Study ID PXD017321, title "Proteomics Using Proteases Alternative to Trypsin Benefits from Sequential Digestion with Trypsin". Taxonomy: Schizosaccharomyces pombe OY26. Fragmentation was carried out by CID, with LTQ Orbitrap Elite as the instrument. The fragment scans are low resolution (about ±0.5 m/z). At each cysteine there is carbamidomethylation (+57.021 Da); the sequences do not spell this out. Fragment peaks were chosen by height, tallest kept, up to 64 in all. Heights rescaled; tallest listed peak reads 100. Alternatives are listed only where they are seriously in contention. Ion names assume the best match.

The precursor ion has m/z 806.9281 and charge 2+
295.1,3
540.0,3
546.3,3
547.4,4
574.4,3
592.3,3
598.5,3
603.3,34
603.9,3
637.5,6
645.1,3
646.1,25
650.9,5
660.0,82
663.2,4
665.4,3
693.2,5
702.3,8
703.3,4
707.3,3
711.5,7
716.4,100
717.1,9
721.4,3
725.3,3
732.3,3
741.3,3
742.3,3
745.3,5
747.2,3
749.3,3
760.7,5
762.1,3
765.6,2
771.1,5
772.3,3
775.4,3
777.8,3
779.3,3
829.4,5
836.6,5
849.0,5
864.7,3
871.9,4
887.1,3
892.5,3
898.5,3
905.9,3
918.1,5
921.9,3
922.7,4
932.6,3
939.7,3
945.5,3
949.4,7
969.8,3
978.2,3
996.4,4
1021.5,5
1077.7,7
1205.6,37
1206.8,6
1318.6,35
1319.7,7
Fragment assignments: 295.1 y2 +IY; 892.5 y7; 1021.5 y8 +E; 592.3 b5; 721.4 b6 +E; 949.4 b8 +DL; 1077.7 b9 +K; 1205.6 b10 +Q; 603.3 b10++; 1318.6 b11 +L; 660.0 b11++; 716.4 b12++ +I; 646.1 y5-H2O; 574.4 b5-H2O; 1206.8 b10 13C; 1319.7 b11 13C
Call: DIYSIEDLKQLIY
Certainty: near certain, 99%
Modifications: none
Formula: C75H117N15O24
Calculated mass: 1611.8396 Da
Error: +1.3 ppm
Share of listed intensity explained: 66%
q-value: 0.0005
Protein match: Glutamate synthase [NADH] (glt1, Q9C102)
Taxon: Schizosaccharomyces pombe
Order not fixed by the main ion series: D1-I5, D7-L8